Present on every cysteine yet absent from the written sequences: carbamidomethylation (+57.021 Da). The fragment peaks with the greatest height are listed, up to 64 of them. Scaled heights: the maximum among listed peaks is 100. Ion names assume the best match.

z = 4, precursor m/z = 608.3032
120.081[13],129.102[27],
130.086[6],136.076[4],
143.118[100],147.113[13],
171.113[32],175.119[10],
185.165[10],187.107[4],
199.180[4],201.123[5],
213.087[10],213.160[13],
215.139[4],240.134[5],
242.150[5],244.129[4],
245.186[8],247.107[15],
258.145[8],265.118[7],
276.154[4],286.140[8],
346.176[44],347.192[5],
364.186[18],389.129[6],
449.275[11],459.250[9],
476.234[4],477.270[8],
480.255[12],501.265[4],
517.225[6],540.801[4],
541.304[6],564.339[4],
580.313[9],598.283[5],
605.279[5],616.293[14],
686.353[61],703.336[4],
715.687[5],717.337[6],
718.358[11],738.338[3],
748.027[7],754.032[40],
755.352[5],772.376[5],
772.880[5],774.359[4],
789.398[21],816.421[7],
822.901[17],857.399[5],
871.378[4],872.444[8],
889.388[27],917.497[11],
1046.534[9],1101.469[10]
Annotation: 129.10 [y1-H2O], 130.09 [y1-NH3], 143.12 [a2], 147.11 [y1], 171.11 [b2], 201.12 [int VT], 213.09 [int DP], 244.13 [int DK], 258.15 [a3], 276.15 [y2], 286.14 [b3], 347.19 [y3], 389.13 [int N(deam)GTD], 459.25 [y8^2], 476.23 [y4], 580.31 [y10^2], 605.28 [y5], 686.35 [y12^2], 715.69 [y20^3], 718.36 [y6], 754.03 [y21^3], 772.38 [y14^2], 772.88 [y14^2+i], 789.40 [y7], 822.90 [y15^2], 917.50 [y8], 1046.53 [y9]
Match: AVN(deam)GTDKVTGDPDLEKALEEAEK (confidence 98%)
Modified residues: deamidation on N3 | Theoretical neutral mass: 2429.1809 Da | Intensity explained: 57% | Bonds covered: 15 of 22 | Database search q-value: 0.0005 | Taxon: Stylophora pistillata | Order not fixed by the main ion series: A1-V2, G4-V8, G10-D11, P12-D13

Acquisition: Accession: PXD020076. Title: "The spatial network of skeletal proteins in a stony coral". In terms of species, the sample is from Stylophora pistillata. Digested with trypsin. Instrument for these spectra: Q Exactive HF.